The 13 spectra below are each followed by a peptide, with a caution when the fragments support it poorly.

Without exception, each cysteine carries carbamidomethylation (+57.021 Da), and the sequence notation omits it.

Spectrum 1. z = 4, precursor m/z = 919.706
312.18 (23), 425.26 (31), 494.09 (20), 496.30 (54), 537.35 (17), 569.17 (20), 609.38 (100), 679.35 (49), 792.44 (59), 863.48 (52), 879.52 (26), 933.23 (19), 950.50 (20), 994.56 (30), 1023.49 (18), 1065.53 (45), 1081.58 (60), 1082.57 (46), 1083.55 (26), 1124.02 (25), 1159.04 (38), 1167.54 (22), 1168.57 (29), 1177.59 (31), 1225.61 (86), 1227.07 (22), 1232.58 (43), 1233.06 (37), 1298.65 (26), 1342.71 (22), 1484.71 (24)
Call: no confident match

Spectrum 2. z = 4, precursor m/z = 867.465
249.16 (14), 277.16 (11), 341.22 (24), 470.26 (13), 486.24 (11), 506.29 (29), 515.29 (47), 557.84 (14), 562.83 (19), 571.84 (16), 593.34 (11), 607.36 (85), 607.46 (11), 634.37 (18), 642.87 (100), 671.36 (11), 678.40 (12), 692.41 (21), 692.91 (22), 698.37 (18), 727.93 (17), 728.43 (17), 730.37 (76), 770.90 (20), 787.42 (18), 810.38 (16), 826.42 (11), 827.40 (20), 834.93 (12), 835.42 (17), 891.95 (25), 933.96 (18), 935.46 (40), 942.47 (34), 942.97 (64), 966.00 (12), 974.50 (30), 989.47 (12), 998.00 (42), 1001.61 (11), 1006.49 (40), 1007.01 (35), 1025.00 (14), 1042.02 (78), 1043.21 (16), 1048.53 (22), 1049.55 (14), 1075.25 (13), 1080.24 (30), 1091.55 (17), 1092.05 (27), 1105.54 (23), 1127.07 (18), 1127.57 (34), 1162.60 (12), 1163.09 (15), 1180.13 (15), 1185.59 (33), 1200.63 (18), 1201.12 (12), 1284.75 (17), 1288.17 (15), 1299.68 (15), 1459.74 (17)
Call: VQLLSHLHTLAAVAQTNQNQLHLCVESTALR via the M+1 peak
Match confidence: 99%
Runners-up: none in contention
PTMs: only the fixed ones
Explained intensity: 70%
Peak identities: y8 935.46; y9 1048.53; y10 1185.59; y13++ 770.90; y14++ 834.93; y15++ 891.95; y16++ 942.47; y17++ 1006.49; y18++ 1042.02; y19++ 1091.55; y20++ 1127.07; y21++ 1162.60; y29+++ 1080.24; b3 341.22; b6 678.40; b9++ 515.29; b10++ 571.84; b11++ 607.36; b12 1284.75; b12++ 642.87; b13++ 692.41; b14++ 727.93; y14-NH3++ 826.42; y16-NH3++ 933.96; y17-NH3++ 998.00; b9-H2O++ 506.29; b10-H2O++ 562.83; b12-NH3++ 634.37; b22-H2O++ 1200.63; b22-NH3++ 1201.12; b13++ 13C 692.91; b14++ 13C 728.43; y14++ 13C 835.42; y16++ 13C 942.97; y9 13C 1049.55; y19++ 13C 1092.05; y20++ 13C 1127.57; y21++ 13C 1163.09

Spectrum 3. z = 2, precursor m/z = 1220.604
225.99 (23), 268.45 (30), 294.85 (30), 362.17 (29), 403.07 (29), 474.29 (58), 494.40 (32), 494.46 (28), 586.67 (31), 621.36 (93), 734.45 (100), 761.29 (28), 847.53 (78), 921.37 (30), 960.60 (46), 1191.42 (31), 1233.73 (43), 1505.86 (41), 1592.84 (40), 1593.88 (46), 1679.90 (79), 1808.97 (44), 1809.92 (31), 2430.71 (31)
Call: no peptide assigned

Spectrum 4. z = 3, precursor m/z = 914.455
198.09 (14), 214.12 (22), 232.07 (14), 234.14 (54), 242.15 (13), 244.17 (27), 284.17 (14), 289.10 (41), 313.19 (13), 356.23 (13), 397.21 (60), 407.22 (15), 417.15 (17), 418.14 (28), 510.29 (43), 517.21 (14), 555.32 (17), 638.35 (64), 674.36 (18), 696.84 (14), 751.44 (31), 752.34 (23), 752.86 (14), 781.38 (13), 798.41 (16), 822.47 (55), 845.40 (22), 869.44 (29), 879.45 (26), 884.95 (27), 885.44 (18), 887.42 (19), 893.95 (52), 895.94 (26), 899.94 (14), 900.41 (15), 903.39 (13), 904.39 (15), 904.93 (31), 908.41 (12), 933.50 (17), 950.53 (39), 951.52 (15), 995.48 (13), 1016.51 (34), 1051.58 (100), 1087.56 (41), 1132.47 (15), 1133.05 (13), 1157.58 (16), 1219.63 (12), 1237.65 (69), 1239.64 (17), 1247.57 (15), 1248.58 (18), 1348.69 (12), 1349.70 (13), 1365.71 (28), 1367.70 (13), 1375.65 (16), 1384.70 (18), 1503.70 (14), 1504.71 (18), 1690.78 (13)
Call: VKQQANEAFACQQWTQAIQLYSK via the M+1 peak
Match confidence: 99%
Runners-up: none in contention
PTMs: only the fixed ones
Explained intensity: 67%
Peak identities: y2 234.14; y3 397.21; y4 510.29; y5 638.35; y6 751.44; y7 822.47; y8 950.53; y9 1051.58; y10 1237.65; y11 1365.71; b3 356.23; b5 555.32; b7 798.41; b8 869.44; b9 1016.51; b10 1087.56; b11 1247.57; b12 1375.65; b13 1503.70; b13++ 752.34; b14++ 845.40; b17++ 995.48; y8-NH3 933.50; y10-H2O 1219.63; y11-NH3 1348.69; y11-H2O++ 674.36; y21-NH3++ 1248.58; b7-NH3 781.38; internal-AC 232.07; internal-IQ 242.15; internal-CQ 289.10; internal-QAI 313.19; internal-CQQ 417.15; b13++ 13C 752.86; y8 13C 951.52; y11-NH3 13C 1349.70; b13 13C 1504.71

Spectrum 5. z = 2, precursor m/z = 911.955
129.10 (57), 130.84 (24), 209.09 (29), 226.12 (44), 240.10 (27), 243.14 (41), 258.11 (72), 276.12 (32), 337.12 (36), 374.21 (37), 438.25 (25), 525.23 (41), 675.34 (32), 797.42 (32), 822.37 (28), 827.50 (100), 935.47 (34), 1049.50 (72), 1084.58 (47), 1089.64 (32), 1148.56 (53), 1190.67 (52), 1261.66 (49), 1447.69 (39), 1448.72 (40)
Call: SSTVGEIVNLM[Oxidation]SVDAQR via the M+1 peak
Match confidence: 99%
Runners-up: none in contention
PTMs: oxidation on M11
Explained intensity: 50%
Peak identities: y3 374.21; y6 675.34; y7 822.37; y8 935.47; y9 1049.50; y10 1148.56; y11 1261.66; y13 1447.69; b3 276.12; b14 1448.72; y10-CH4SO 1084.58; b3-H2O 258.11

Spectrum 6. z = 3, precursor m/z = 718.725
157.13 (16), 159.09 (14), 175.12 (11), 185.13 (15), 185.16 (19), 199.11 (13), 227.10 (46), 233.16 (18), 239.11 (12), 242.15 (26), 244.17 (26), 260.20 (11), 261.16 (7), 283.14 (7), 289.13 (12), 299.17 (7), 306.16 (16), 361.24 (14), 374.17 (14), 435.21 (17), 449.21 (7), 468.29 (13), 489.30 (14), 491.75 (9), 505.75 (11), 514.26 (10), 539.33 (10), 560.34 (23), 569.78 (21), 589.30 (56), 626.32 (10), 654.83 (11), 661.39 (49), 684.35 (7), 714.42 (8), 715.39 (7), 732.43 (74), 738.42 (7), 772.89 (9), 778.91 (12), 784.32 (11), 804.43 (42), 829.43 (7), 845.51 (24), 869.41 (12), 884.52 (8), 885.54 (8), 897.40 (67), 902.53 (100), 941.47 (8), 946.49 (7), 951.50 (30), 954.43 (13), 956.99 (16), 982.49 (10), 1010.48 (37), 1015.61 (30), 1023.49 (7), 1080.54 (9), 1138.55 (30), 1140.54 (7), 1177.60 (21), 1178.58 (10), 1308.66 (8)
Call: ALMNHCGLLQLGLATAQTLK via the M+1 peak
Match confidence: 99%
Runners-up: none in contention
PTMs: only the fixed ones
Explained intensity: 54%
Peak identities: y2 260.20; y3 361.24; y4 489.30; y5 560.34; y6 661.39; y7 732.43; y8 845.51; y9 902.53; y10 1015.61; b2 185.13; b7 784.32; b8 897.40; b8++ 449.21; b9 1010.48; b9++ 505.75; b10 1138.55; b10++ 569.78; b11++ 626.32; b12 1308.66; b12++ 654.83; y7-H2O 714.42; y9-H2O 884.52; a2 157.13; a8 869.41; a9 982.49; internal-LQ 242.15; internal-QLG 299.17

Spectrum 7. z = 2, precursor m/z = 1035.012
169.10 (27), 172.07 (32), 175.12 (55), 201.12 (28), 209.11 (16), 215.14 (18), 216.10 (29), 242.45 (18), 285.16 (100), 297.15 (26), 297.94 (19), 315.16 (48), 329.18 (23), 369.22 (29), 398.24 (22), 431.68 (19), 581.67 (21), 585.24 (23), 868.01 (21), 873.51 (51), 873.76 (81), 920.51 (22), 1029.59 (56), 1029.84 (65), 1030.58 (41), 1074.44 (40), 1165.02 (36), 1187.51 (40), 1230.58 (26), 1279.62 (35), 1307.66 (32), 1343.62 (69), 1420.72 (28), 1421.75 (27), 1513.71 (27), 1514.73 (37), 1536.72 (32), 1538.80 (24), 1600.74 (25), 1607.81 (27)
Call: no peptide assigned

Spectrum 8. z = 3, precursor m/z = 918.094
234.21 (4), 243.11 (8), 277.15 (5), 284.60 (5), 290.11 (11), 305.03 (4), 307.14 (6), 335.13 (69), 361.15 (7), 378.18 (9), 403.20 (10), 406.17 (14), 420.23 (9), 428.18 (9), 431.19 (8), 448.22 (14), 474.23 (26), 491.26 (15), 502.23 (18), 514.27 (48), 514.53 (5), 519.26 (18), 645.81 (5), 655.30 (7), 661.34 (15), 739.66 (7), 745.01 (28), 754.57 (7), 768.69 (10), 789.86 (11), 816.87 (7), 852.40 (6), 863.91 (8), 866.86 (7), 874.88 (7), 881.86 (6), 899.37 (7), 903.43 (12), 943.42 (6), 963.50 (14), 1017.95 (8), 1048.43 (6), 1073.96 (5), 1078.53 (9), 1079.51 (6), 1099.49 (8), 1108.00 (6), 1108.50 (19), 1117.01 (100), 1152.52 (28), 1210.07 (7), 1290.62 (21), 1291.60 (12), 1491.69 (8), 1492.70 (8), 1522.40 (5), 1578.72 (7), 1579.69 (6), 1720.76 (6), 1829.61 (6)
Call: no peptide assigned

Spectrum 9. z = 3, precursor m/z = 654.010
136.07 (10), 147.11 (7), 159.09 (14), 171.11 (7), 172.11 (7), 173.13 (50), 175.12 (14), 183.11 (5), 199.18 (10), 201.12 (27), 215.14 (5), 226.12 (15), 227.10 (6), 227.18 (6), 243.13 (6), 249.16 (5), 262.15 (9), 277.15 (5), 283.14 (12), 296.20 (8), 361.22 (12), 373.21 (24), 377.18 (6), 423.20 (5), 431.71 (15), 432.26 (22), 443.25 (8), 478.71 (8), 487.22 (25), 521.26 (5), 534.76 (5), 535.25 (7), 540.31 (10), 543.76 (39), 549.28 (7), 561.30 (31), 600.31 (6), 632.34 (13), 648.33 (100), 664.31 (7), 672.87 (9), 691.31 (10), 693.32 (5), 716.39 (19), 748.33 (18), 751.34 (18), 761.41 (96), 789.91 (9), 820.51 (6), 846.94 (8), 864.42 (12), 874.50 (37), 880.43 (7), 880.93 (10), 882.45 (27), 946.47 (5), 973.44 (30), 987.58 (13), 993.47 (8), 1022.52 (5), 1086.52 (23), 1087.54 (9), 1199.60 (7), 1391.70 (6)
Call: KTM[Oxidation]QGEGPQLLLSEAVSR
Match confidence: 99%
Runners-up: none in contention
PTMs: oxidation on M3
Explained intensity: 69%
Peak identities: y1 175.12; y2 262.15; y3 361.22; y4 432.26; y5 561.30; y6 648.33; y7 761.41; y8 874.50; y9 987.58; b3 377.18; b6 691.31; b7 748.33; b8++ 423.20; b9 973.44; b9++ 487.22; b10 1086.52; b10++ 543.76; b11 1199.60; b11++ 600.31; y3-H2O++ 172.11; b9-NH3++ 478.71; b10-CH4SO 1022.52; b10-H2O++ 534.76; b10-NH3++ 535.25; internal-AV 171.11; internal-LS-CO 173.13; internal-LS-H2O 183.11; internal-LL-CO 199.18; internal-LS 201.12; internal-PQ 226.12; internal-LL 227.18; internal-GPQ 283.14; internal-LLSE 443.25

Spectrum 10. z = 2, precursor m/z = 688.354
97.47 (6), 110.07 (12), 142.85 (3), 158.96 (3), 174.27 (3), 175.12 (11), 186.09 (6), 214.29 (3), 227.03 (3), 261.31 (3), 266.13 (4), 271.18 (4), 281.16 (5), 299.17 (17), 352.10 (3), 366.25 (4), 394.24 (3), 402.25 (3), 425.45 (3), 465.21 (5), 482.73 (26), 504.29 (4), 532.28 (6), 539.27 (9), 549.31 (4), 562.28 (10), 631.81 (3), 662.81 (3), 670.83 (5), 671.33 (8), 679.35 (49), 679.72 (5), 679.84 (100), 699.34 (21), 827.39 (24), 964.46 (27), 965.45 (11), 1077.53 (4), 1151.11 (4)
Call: QGLIHQHCQVR
Match confidence: 99%
Runners-up: none in contention
PTMs: only the fixed ones
Explained intensity: 84%
Peak identities: y1 175.12; y3 402.25; y4 562.28; y5 699.34; y6 827.39; y7 964.46; y7++ 482.73; y8 1077.53; y8++ 539.27; b2 186.09; b3 299.17; b5 549.31; b3-H2O 281.16; b4-H2O 394.24; b5-NH3 532.28; a3 271.18; prec-H2O++ 679.35; prec-NH3++ 679.84; internal-HQ 266.13; immonium H 110.07; y7 13C 965.45

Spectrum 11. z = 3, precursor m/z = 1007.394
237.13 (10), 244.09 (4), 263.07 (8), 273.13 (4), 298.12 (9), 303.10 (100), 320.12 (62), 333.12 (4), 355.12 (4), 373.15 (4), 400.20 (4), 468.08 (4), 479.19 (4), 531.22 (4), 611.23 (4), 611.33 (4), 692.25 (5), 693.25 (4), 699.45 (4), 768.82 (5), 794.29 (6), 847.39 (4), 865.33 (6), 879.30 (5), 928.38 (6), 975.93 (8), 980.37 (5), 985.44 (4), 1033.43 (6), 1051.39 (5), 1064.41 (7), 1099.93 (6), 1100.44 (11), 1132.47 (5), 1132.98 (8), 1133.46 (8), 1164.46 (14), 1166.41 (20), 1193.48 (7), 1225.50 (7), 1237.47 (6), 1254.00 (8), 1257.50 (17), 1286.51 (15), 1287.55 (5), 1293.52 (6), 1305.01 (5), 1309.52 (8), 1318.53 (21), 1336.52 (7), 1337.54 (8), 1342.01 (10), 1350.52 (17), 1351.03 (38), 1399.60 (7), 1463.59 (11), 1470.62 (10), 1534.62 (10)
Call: not identified

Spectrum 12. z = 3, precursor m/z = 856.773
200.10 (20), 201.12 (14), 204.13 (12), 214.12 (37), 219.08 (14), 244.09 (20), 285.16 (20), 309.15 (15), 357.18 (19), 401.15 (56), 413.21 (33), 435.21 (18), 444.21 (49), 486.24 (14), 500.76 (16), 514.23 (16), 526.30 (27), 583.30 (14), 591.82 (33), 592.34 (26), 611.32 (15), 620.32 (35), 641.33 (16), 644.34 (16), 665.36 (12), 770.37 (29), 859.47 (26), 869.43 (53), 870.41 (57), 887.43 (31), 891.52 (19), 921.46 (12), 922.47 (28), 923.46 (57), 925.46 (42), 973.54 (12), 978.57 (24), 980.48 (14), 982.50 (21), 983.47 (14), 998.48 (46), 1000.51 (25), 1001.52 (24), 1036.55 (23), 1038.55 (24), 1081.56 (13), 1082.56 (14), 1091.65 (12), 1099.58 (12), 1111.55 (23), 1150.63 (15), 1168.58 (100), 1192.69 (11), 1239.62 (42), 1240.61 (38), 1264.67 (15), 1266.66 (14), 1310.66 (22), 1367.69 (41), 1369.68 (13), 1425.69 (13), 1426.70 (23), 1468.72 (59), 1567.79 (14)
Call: QAAM[Oxidation]ILNELVTGAAGLEVEDLHEK via the M+1 peak
Match confidence: 99%
Runners-up: none in contention
PTMs: oxidation on M4
Explained intensity: 62%
Peak identities: y3 413.21; y4 526.30; y5 641.33; y6 770.37; y7 869.43; y7++ 435.21; y8 998.48; y9 1111.55; y10 1168.58; y11 1239.62; y11++ 620.32; y12 1310.66; y13 1367.69; y14 1468.72; y15 1567.79; b2 200.10; b6 644.34; b8 887.43; b9 1000.51; b10 1099.58; y8-H2O 980.48; y11-H2O++ 611.32; b4-NH3 401.15; b5-NH3 514.23; b8-NH3 870.41; b9-H2O 982.50; b9-NH3 983.47; b10-H2O 1081.56; b10-NH3 1082.56; b12-NH3 1240.61; internal-VT 201.12; internal-AM[Oxidation] 219.08; internal-NE 244.09; internal-LNE 357.18; b9 13C 1001.52

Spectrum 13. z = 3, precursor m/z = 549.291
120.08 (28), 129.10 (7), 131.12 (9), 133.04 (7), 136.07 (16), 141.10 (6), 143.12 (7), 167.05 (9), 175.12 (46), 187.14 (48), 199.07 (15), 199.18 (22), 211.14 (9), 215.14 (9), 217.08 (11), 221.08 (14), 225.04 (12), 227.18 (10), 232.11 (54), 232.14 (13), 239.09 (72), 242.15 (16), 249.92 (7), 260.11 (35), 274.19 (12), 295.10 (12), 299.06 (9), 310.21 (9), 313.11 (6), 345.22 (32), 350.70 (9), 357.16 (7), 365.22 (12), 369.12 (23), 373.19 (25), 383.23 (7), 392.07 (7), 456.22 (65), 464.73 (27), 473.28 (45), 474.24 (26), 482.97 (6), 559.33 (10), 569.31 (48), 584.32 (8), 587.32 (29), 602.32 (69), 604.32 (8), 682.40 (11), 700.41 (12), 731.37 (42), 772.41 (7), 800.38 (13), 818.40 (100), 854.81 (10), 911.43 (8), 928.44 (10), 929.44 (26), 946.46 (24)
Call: CVLTLLQSEEQAVR
Match confidence: 99%
Runners-up: none in contention
PTMs: only the fixed ones
Explained intensity: 72%
Peak identities: y1 175.12; y2 274.19; y3 345.22; y4 473.28; y5 602.32; y6 731.37; y7 818.40; y8 946.46; b2 260.11; b3 373.19; b4 474.24; b5 587.32; b6 700.41; y5-H2O 584.32; y7-H2O 800.38; y8-H2O 928.44; y8-NH3 929.44; y8-H2O++ 464.73; b4-H2O 456.22; b5-H2O 569.31; b6-H2O 682.40; a1 133.04; a2 232.11; a5 559.33; internal-LT-CO 187.14; internal-SE-H2O 199.07; internal-LL-CO 199.18; internal-LT 215.14; internal-SE 217.08; internal-LL 227.18; internal-LQ 242.15

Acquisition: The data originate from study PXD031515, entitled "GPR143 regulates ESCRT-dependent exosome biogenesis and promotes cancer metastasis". The material is from Homo sapiens. The instrument used was Q Exactive.